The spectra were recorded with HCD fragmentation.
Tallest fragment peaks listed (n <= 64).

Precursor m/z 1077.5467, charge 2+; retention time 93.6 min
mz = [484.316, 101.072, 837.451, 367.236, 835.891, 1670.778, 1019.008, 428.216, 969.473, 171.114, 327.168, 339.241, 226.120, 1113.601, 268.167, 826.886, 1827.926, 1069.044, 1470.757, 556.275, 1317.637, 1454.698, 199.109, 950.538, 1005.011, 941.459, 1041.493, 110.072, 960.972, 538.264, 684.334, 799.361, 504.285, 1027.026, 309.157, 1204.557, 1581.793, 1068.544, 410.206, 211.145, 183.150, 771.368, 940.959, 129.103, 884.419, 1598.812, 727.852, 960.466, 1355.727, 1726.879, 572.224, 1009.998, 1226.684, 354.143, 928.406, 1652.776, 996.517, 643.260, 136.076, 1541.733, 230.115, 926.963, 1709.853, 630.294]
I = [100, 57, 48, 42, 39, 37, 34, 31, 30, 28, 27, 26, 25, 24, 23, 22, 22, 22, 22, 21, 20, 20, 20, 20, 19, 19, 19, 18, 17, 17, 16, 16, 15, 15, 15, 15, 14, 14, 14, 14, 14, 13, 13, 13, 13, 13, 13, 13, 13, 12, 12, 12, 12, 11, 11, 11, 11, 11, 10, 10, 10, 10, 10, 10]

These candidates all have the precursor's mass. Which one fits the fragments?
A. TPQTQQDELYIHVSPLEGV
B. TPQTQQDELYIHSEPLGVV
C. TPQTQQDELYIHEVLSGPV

Answer B: TPQTQQDELYIHSEPLGVV. Series b and y, matched ions: 23 for A, 31 for B and 23 for C.

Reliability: almost certain
Fragment ions:
imm. Q	101.07
imm. H	110.07
imm. Y	136.08
a2	171.11
internal-PL-28	183.15
b2	199.11
internal-PL	211.15
internal-PQ	226.12
internal-QT	230.12
internal-PLG	268.17
b3-18	309.16
b3	327.17
internal-HSE	354.14
internal-PLGV	367.24
b4-18	410.21
b4	428.22
y5	484.32
b5-18	538.26
b5	556.28
b6	684.33
b12^2	727.85
b13^2	771.37
b7	799.36
b14-18^2	826.89
b14^2	835.89
y8	837.45
b15^2	884.42
b8	928.41
b16^2	940.96
b16^2 isotope	941.46
y9	950.54
b17-18^2	960.47
b17-18^2 isotope	960.97
b17^2	969.47
b18-18^2	1010.00
b18^2	1019.01
y18^2	1027.03
b9	1041.49
prec-18^2	1068.54
prec-18^2 isotope	1069.04
y10	1113.60
b10	1204.56
y11	1226.68
b11	1317.64
y12	1355.73
b12	1454.70
y13	1470.76
b13	1541.73
y14-17	1581.79
y14	1598.81
b14-18	1652.78
b14	1670.78
y15-17	1709.85
y15	1726.88
y16	1827.93